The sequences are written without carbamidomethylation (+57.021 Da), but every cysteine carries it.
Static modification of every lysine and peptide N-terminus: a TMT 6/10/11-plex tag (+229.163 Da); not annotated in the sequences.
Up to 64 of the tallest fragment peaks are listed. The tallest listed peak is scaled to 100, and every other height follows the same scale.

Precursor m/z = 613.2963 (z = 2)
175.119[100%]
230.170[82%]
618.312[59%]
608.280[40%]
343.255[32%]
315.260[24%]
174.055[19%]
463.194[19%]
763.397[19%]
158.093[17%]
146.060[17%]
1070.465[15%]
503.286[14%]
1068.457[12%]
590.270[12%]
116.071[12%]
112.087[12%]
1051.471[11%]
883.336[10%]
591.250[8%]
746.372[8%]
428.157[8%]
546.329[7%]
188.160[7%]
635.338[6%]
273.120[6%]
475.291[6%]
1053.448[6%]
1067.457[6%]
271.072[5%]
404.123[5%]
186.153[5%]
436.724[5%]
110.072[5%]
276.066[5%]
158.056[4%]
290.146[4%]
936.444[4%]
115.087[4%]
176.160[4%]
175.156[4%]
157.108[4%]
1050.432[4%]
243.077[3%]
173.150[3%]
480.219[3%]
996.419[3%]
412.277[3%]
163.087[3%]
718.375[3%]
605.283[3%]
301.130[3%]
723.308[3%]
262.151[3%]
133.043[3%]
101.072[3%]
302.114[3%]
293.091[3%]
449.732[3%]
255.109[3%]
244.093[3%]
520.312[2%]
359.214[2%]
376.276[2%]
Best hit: ICDQW[Trp->Kynurenin]DR, 90%
Modifications: oxidation to kynurenine on W5; Theoretical neutral mass: 1224.5760 Da; Error: +1.7 ppm; Explained intensity: 70%; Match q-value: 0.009; Source protein: Alpha-actinin-2 (Actn2, Q9JI91); Position in protein: 486-492; Protein's organism: Mus musculus; Observed mass: 1224.578 Da; Order not fixed by the main ion series: none
Annotation:
175.119[100%] "y1"
230.170[82%] "cleaved tag"
618.312[59%] "b3"
608.280[40%] "y4"
343.255[32%] "b1"
315.260[24%] "a1"
174.055[19%] "unknown"
463.194[19%] "y3-NH3"
763.397[19%] "unknown"
158.093[17%] "y1-NH3"
146.060[17%] "unknown"
1070.465[15%] "unknown"
503.286[14%] "b2"
1068.457[12%] "unknown"
590.270[12%] "y4-H2O"
116.071[12%] "unknown"
112.087[12%] "Imm-R-NH3"
1051.471[11%] "b6"
883.336[10%] "y6"
591.250[8%] "y4-NH3"
746.372[8%] "b4"
428.157[8%] "unknown"
546.329[7%] "unknown"
188.160[7%] "unknown"
635.338[6%] "unknown"
273.120[6%] "y2-NH3"
475.291[6%] "a2"
1053.448[6%] "unknown"
1067.457[6%] "unknown"
271.072[5%] "unknown"
404.123[5%] "int(CDQ)"
186.153[5%] "unknown"
436.724[5%] "unknown"
110.072[5%] "unknown"
276.066[5%] "int(CD)"
158.056[4%] "unknown"
290.146[4%] "y2"
936.444[4%] "b5"
115.087[4%] "unknown"
176.160[4%] "unknown"
175.156[4%] "unknown"
157.108[4%] "y1-H2O"
1050.432[4%] "unknown"
243.077[3%] "unknown"
173.150[3%] "unknown"
480.219[3%] "y3"
996.419[3%] "unknown"
412.277[3%] "unknown"
163.087[3%] "unknown"
718.375[3%] "a4"
605.283[3%] "unknown"
301.130[3%] "unknown"
723.308[3%] "y5"
262.151[3%] "unknown"
133.043[3%] "Imm-C(cam)"
101.072[3%] "Imm-Q"
302.114[3%] "unknown"
293.091[3%] "unknown"
449.732[3%] "unknown"
255.109[3%] "unknown"
244.093[3%] "int(DQ)"
520.312[2%] "unknown"
359.214[2%] "unknown"
376.276[2%] "unknown"

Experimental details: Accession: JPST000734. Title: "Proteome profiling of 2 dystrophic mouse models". Taxonomy: Mus musculus. Conditions of this sample: strain: C57BL/6 background; material: tibialis anterior muscle; health: mixed: healthy and Duchenne muscular dystrophy models; multiplexed genotypes: wild type, mdx, mdx52 (3 mice each); fraction: IEF fraction 29. The digesting enzyme was trypsin. The instrument was Q Exactive, and the fragmentation method was HCD.